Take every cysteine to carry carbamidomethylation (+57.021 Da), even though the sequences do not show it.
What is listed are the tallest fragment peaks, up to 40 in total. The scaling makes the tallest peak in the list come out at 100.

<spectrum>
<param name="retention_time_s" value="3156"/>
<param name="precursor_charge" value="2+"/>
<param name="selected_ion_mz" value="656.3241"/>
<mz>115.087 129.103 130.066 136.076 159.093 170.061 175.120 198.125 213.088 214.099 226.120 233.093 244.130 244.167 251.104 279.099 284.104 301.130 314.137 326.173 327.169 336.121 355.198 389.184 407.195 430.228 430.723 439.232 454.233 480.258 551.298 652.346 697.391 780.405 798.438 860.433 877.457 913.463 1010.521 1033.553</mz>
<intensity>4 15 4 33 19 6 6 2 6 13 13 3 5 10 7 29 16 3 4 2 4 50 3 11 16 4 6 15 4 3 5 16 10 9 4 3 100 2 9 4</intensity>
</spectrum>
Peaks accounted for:
136.076 → imm. Y
175.120 → y1
198.125 → int. PQ-CO
226.120 → int. PQ
244.130 → int. TAA
251.104 → a2
279.099 → b2
327.169 → int. PQT
336.121 → b3
430.228 → y8-H2O++
430.723 → y8-NH3++
439.232 → y8++
480.258 → y4
551.298 → y5
652.346 → y6
780.405 → y7
860.433 → y8-NH3
877.457 → y8
1033.553 → y10
Proposed peptides:
- YDGVPQTAAAYR: very high, 99%
Intensity explained: 66% | Cleavages seen: 8 of 11 | Protein match: Aconitate hydratase, mitochondrial (ACO1, P82611) | Protein positions: 638-649 | Taxon: Candida albicans | Residues whose order the peaks leave open: Y1-D2, A9-Y11
Likely co-fragmented peptide: WNPDTPEVQPK [z=2] - y2 244.167, b2 301.130, y6 697.391, y7 798.438, y8 913.463, y9 1010.521

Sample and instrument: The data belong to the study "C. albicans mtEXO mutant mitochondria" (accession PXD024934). The sample was prepared from Candida albicans. Isolated mitochondria; filter-aided sample preparation with trypsin digestion on 30 kDa spin filters; LC-MS/MS on an LTQ Orbitrap Elite. Sample conditions: material: isolated mitochondria; extract: FASP trypsin digest. Protease for the digest: trypsin. Recorded with HCD fragmentation (instrument: LTQ Orbitrap Elite).